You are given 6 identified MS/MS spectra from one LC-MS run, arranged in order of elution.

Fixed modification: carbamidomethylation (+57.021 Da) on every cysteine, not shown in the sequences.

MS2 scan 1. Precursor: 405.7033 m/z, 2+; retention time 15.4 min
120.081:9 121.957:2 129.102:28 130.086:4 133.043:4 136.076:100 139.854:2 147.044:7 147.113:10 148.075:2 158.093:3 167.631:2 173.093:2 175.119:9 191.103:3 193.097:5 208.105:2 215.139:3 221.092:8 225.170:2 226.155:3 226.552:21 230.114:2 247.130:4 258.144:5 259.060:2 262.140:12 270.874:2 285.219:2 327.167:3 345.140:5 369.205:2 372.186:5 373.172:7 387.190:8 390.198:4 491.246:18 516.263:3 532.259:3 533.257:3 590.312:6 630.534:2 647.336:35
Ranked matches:
1) YGVTQDK (0.99)
Peak annotations: 147.113: y1; 262.140: y2; 390.198: y3; 491.246: y4; 590.312: y5; 647.336: y6; 221.092: b2; 129.102: y1-H2O; 130.086: y1-NH3; 372.186: y3-H2O; 373.172: y3-NH3; 193.097: a2; 230.114: int TQ; 258.144: int GVT; 345.140: int TQD; 136.076: Imm-Y

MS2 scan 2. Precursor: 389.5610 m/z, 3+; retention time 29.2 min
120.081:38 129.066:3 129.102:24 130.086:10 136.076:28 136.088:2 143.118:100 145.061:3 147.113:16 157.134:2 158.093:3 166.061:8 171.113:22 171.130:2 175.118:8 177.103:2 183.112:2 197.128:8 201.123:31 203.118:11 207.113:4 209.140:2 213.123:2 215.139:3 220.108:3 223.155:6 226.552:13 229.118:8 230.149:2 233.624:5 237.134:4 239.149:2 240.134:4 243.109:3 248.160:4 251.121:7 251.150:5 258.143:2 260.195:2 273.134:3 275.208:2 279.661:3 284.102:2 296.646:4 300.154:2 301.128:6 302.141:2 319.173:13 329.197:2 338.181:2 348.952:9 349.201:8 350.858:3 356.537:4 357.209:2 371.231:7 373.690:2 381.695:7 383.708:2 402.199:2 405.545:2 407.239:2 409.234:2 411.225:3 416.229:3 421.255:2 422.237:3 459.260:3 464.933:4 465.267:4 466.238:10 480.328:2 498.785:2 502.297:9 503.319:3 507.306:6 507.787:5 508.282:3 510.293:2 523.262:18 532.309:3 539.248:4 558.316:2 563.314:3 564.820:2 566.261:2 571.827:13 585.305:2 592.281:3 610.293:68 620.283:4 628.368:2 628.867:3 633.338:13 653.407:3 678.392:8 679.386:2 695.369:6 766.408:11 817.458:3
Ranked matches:
1) VHIGLHVYTK (0.90)
Peak annotations: 147.113: y1; 248.160: y2; 411.225: y3; 510.293: y4; 817.458: y7; 409.234: y7^2; 356.537: y9^3; 237.134: b2; 407.239: b4; 329.197: b6^2; 129.102: y1-H2O; 130.086: y1-NH3; 230.149: y2-H2O; 209.140: a2; 136.076: Imm-Y

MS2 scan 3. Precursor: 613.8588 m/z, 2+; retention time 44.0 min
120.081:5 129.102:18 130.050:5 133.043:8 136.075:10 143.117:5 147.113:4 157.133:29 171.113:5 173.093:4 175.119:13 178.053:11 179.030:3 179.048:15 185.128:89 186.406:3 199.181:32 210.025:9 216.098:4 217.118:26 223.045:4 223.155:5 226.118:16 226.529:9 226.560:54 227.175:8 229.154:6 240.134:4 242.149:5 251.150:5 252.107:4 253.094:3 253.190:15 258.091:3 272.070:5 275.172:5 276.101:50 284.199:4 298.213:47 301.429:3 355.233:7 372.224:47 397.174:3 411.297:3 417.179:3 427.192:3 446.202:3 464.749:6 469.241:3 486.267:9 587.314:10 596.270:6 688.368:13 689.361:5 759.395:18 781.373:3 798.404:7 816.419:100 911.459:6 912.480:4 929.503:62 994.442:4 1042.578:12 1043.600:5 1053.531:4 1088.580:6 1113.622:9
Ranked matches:
1) IAIIGATTNPQK (0.99)
Peak annotations: 147.113: y1; 275.172: y2; 372.224: y3; 486.267: y4; 587.314: y5; 688.368: y6; 759.395: y7; 816.419: y8; 929.503: y9; 1042.578: y10; 1113.622: y11; 185.128: b2; 298.213: b3; 411.297: b4; 129.102: y1-H2O; 469.241: y4-NH3; 798.404: y8-H2O; 912.480: y9-NH3; 157.133: a2; 143.117: int IG-CO; 171.113: int IG; 173.093: int AT; 199.181: int II-CO; 216.098: int TN; 226.118: int PQ; 227.175: int II; 242.149: int IGA; 355.233: int AIIG

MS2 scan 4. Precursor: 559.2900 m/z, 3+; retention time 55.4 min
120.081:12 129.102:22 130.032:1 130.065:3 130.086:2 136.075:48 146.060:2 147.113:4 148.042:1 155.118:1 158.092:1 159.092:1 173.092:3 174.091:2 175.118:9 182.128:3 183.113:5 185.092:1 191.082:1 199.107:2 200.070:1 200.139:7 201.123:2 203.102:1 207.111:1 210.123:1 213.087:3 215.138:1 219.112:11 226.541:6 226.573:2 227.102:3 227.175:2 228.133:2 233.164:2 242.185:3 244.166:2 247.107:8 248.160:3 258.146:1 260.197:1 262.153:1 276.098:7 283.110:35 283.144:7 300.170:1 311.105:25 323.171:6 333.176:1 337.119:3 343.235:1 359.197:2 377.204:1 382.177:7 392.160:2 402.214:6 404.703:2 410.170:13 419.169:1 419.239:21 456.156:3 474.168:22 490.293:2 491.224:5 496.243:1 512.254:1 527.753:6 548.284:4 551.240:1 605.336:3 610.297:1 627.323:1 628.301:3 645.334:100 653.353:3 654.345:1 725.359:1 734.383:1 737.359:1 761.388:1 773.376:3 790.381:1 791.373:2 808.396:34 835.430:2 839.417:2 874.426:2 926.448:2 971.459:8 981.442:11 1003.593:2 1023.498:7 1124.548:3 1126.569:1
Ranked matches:
1) YFLKTPSGEYLETK (0.99)
Peak annotations: 147.113: y1; 248.160: y2; 377.204: y3; 490.293: y4; 839.417: y7; 926.448: y8; 1124.548: y10; 1023.498: b9; 512.254: b9^2; 129.102: y1-H2O; 130.086: y1-NH3; 359.197: y3-H2O; 283.144: a2; 120.081: Imm-F; 136.075: Imm-Y
Likely co-fragmented peptide: M(ox)YYPEPFR, 2+, precursor 559.75. Ions: 175.118: y1; 311.105: b2; 419.239: y3; 474.168: b3; 548.284: y4; 645.334: y5; 808.396: y6; 971.459: y7

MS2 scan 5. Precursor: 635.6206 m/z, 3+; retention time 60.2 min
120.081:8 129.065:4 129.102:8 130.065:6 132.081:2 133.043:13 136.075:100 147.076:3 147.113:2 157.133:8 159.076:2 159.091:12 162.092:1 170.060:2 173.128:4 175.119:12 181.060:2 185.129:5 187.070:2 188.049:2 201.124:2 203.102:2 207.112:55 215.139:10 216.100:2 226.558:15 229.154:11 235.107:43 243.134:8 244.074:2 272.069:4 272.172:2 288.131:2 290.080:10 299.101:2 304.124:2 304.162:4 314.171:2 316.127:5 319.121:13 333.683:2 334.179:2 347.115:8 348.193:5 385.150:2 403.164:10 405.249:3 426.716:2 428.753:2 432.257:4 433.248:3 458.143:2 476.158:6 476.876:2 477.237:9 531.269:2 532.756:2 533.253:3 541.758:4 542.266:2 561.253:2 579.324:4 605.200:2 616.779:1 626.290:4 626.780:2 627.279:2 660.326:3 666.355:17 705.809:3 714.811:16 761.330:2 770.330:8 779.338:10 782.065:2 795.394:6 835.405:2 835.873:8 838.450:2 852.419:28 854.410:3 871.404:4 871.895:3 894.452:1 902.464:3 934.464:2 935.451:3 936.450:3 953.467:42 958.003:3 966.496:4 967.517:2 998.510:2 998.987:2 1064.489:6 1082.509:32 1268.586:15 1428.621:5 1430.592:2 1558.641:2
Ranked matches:
1) YALECWETGESFKER (0.99)
Peak annotations: 175.119: y1; 304.162: y2; 432.257: y3; 579.324: y4; 666.355: y5; 333.683: y5^2; 795.394: y6; 852.419: y7; 426.716: y7^2; 953.467: y8; 1082.509: y9; 541.758: y9^2; 1268.586: y10; 1428.621: y11; 714.811: y11^2; 779.338: y12^2; 835.873: y13^2; 871.404: y14^2; 235.107: b2; 348.193: b3; 477.237: b4; 835.405: y7-NH3; 935.451: y8-H2O; 936.450: y8-NH3; 1064.489: y9-H2O; 532.756: y9-H2O^2; 533.253: y9-NH3^2; 626.290: y10-NH3^2; 705.809: y11-H2O^2; 770.330: y12-H2O^2; 207.112: a2; 157.133: int AL-CO; 159.076: int TG; 185.129: int AL; 187.070: int GE; 215.139: int LE-CO; 243.134: int LE; 272.069: int EC-H2O; 288.131: int WE-CO; 290.080: int EC; 314.171: int ALE; 316.127: int WE; 319.121: int CW-CO; 347.115: int CW; 403.164: int LEC; 476.158: int ECW; 605.200: int ECWE; 120.081: Imm-F; 133.043: Imm-C(cam); 136.075: Imm-Y; 159.091: Imm-W

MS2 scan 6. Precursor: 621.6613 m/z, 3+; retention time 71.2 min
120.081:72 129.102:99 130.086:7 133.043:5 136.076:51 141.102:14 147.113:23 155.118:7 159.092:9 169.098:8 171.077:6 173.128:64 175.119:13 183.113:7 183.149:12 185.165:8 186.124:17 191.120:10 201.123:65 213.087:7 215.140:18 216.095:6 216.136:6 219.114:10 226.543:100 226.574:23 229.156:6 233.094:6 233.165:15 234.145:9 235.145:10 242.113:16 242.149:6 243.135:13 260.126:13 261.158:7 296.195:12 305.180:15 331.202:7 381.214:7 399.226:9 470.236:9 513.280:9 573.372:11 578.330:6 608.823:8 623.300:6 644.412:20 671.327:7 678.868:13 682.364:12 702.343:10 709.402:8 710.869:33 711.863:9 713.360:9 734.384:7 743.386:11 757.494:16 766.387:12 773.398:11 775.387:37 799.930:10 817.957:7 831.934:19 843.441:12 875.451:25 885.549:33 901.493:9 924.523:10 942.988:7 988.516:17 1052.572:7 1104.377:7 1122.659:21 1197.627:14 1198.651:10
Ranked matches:
1) LSIEGFDLSKIM(ox)AHASK (0.99)
Peak annotations: 147.113: y1; 234.145: y2; 305.180: y3; 513.280: y5; 773.398: y7; 901.493: y8; 988.516: y9; 608.823: y11^2; 682.364: y12^2; 710.869: y13^2; 775.387: y14^2; 831.934: y15^2; 201.123: b2; 875.451: b8; 129.102: y1-H2O; 130.086: y1-NH3; 216.136: y2-H2O; 709.402: y7-CH4SO; 924.523: y9-CH4SO; 678.868: y13-CH4SO^2; 702.343: y13-NH3^2; 743.386: y14-CH4SO^2; 766.387: y14-H2O^2; 799.930: y15-CH4SO^2; 183.113: b2-H2O; 296.195: b3-H2O; 173.128: a2; 120.081: Imm-F

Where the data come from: Sample source (organism): Fervidobacterium pennivorans DSM 9078. Recorded for this sample: strain: DSM 9078; genome: CP003260. The digest was prepared with trypsin. Note that the instrument was Orbitrap Exploris 480.